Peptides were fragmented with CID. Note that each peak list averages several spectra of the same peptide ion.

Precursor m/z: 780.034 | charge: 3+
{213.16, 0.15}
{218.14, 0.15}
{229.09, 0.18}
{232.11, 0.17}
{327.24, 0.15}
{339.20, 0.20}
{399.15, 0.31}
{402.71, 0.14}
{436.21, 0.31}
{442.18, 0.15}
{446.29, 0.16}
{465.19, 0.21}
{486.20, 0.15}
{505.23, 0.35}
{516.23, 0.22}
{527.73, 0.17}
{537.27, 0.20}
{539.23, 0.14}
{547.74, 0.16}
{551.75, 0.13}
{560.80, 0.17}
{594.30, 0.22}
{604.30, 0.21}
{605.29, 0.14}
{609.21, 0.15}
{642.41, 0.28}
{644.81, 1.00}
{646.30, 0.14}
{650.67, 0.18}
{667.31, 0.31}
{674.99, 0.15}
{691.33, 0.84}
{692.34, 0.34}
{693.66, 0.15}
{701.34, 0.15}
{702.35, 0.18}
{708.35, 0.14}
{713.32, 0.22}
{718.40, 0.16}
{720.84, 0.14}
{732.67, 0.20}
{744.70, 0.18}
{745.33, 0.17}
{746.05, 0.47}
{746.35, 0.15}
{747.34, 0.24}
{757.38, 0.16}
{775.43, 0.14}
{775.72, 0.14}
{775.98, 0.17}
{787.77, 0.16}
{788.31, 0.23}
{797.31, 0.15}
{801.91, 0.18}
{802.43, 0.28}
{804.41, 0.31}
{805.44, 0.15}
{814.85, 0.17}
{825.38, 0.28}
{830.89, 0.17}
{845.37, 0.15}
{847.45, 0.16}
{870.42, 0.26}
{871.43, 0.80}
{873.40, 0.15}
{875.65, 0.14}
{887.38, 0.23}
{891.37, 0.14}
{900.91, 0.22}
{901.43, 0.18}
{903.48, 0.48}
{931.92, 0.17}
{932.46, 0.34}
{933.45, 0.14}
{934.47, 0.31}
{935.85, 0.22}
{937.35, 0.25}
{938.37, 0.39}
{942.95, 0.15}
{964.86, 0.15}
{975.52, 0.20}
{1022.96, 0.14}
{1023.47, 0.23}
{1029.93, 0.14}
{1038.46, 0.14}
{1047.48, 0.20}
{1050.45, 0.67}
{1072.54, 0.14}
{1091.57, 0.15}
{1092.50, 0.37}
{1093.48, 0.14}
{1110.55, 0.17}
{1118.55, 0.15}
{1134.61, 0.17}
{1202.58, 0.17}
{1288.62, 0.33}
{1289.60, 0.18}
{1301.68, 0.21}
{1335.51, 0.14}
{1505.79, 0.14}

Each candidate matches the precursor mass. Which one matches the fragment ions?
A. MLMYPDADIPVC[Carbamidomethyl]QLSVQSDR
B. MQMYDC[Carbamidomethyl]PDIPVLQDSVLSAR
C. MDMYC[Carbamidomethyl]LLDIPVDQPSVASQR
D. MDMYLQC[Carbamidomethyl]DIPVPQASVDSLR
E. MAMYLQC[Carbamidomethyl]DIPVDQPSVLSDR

Answer A: MLMYPDADIPVC[Carbamidomethyl]QLSVQSDR.

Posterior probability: 99%
Marked peaks: PDAD internal = 399.15 | y7++ = 402.71 | y4 = 505.23 | b4 = 539.23 | y5 = 604.30 | y11++ = 644.81 | y6 = 691.33 | y12-H2O++ = 692.34 | y12++ = 701.34 | y7 = 804.41 | y8 = 932.46 | b8 = 937.35 | y18-H2O++ = 1038.46 | y18++ = 1047.48 | b9 = 1050.45 | y9 = 1092.50 | y11 = 1288.62